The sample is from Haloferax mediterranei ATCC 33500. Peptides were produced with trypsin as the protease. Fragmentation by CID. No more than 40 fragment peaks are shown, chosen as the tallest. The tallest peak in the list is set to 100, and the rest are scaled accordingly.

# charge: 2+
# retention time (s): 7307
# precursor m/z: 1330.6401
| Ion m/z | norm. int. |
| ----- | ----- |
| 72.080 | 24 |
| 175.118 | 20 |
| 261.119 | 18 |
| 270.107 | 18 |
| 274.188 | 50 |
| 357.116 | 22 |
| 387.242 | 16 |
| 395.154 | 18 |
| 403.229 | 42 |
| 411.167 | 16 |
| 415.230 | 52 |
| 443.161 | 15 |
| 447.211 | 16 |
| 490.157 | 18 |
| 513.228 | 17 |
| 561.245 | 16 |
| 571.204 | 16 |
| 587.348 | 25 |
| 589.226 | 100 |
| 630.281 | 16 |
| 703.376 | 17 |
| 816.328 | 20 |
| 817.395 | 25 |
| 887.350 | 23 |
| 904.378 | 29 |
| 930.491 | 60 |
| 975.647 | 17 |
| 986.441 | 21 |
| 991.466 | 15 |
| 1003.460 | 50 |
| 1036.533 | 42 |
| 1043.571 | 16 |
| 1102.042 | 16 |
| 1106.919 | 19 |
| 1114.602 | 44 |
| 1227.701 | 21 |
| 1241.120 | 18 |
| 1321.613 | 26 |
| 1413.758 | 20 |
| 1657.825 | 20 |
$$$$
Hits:
- VDENMPFAVEDADIAILDDALEVR (high, 99%)
Modified residues: none | Error: -1.2 ppm | Precursor neutral mass: 2659.266 Da | Order taken from the database: V1-N4, P6-A8, E10-D11, A12-D13, A20-L21
Explained peaks:
- 72.080: Imm-V
- 175.118: y1
- 274.188: y2
- 403.229: y3
- 415.230: internal-PFAV
- 490.157: internal-DENM
- 587.348: y5
- 589.226: b5
- 816.328: b7-17
- 817.395: y7
- 887.350: b8-17
- 904.378: b8
- 930.491: y8
- 986.441: b9-17
- 1003.460: b9
- 1036.533: y19^2
- 1043.571: y9
- 1102.042: y20^2
- 1114.602: y10
- 1227.701: y11
- 1321.613: p-18^2
- 1413.758: y13
- 1657.825: y15